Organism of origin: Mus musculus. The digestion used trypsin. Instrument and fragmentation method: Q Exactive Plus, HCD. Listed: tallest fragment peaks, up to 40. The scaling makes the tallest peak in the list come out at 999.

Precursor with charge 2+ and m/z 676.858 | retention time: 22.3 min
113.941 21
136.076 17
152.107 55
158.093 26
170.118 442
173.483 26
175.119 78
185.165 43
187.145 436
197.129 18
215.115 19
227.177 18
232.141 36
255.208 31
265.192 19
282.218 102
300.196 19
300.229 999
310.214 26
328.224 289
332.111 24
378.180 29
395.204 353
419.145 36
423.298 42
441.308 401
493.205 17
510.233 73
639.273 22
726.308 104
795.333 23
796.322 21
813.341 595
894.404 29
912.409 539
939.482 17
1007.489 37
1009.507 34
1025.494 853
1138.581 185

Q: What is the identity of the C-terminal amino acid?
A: Arginine, i.e. R.

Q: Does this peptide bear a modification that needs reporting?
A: Yes. Mods: hydroxyisobutyrylation on K1.

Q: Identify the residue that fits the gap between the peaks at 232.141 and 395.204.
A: For a gap of 163.063, the match is tyrosine (Y), with residue mass 163.063.

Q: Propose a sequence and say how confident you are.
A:
1. K[hydroxyisobutyryl]LLVSSEDYGR [90%]

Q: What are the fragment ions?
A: 175.119 [y1], 232.141 [y2], 395.204 [y3], 510.233 [y4], 639.273 [y5], 726.308 [y6], 813.341 [y7], 912.409 [y8], 1025.494 [y9], 1138.581 [y10], 328.224 [b2], 441.308 [b3], 158.093 [y1-17], 215.115 [y2-17], 378.180 [y3-17], 493.205 [y4-17], 795.333 [y7-18], 894.404 [y8-18], 1007.489 [y9-18], 310.214 [b2-18], 423.298 [b3-18], 187.145 [a1], 300.229 [a2], 227.177 [internal LL], 332.111 [internal SED], 419.145 [internal SSED], 136.076 [imm(Y)]

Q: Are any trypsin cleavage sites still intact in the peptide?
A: No, none.